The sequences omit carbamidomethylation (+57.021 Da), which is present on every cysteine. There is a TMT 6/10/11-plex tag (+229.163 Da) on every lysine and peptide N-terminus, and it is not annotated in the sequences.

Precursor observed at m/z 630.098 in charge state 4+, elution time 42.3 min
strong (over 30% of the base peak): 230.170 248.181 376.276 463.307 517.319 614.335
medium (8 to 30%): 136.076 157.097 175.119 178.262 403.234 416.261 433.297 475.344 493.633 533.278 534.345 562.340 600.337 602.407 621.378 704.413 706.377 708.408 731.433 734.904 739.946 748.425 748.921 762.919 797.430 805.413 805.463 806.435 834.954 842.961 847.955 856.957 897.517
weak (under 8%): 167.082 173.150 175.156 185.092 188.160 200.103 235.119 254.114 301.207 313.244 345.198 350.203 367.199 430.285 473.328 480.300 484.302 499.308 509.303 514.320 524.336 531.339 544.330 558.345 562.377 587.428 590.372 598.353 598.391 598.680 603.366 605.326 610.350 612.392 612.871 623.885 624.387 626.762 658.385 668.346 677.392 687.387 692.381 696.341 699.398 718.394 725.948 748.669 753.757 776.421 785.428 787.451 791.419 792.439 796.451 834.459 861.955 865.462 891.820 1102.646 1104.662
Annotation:
136.076	imm(Y)
230.170	tag ion
345.198	b(1)
376.276	y(1)
403.234	y(6)²⁺
463.307	y(2)
517.319	y(3)-NH3
533.278	b(3)
534.345	y(3)
603.366	y(4)-H2O
605.326	b(7)-H2O²⁺
614.335	b(7)²⁺
621.378	y(4)
668.346	a(4)
696.341	b(4)
706.377	b(9)²⁺
708.408	y(5)
762.919	b(10)²⁺
787.451	y(6)-H2O
797.430	b(11)-H2O²⁺
805.463	y(6)
806.435	b(11)²⁺
847.955	b(12)-H2O²⁺
856.957	b(12)²⁺
Matches:
#1 DTSYSSKPSLSTPSSASK: 99%
Mods: only the fixed ones; Elemental formula: C100[13C]12H184N23[15N]3O38; Calculated mass: 2516.3578 Da; Share of listed intensity explained: 43%; Backbone bonds with an ion: 13 of 17; Measured neutral mass: 2516.363 Da

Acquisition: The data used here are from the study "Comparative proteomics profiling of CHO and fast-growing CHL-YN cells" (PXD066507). Organism of origin: Cricetulus griseus. Conditions of this sample: tmt channels: CHO-K1-IgG cells, CHL-YN-IgG cells, lung tissue (triplicates); fraction: 12. The digesting enzyme was trypsin. These are HCD spectra acquired on Orbitrap Fusion Lumos.